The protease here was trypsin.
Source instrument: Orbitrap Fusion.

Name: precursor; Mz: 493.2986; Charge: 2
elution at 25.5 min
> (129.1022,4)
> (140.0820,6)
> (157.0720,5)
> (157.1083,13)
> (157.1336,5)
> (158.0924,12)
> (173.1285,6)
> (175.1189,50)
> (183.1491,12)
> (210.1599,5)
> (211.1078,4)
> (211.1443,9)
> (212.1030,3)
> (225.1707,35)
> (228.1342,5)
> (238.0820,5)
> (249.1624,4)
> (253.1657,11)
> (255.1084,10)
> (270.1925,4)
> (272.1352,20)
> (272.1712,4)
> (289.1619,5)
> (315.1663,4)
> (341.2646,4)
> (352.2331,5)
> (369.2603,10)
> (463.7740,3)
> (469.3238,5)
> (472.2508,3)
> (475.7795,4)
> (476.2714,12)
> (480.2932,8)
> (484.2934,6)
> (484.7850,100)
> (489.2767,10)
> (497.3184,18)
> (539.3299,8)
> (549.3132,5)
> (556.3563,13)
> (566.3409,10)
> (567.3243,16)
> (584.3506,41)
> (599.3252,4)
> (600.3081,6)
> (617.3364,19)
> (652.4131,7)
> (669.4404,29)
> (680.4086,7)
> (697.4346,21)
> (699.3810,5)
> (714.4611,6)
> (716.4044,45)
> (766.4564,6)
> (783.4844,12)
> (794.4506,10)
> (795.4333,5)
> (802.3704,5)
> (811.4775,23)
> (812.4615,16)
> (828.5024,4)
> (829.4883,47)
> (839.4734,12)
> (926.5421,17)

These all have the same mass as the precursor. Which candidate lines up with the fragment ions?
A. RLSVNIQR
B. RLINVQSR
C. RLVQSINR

Candidate C. Matched b and y ions per candidate: 5 for A, 8 for B and 13 for C.

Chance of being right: 99%
Peak labels: 157.1083 y1-H2O+, 158.0924 y1-NH3+, 175.1189 y1+, 228.1342 internal VQ, 249.1624 b4++, 253.1657 b2-NH3+, 270.1925 b2+, 272.1352 y2-NH3+, 289.1619 y2+, 315.1663 internal VQS, 341.2646 a3+, 352.2331 b3-NH3+, 369.2603 b3+, 469.3238 a4+, 472.2508 y4-NH3+, 480.2932 b4-NH3+, 484.2934 p-H2O++, 484.7850 p-NH3++, 489.2767 y4+, 497.3184 b4+, 556.3563 a5+, 566.3409 b5-H2O+, 567.3243 b5-NH3+, 584.3506 b5+, 599.3252 y5-H2O+, 600.3081 y5-NH3+, 617.3364 y5+, 669.4404 a6+, 680.4086 b6-NH3+, 697.4346 b6+, 699.3810 y6-NH3+, 716.4044 y6+, 783.4844 a7+, 794.4506 b7-NH3+, 811.4775 b7+, 812.4615 y7-NH3+, 829.4883 y7+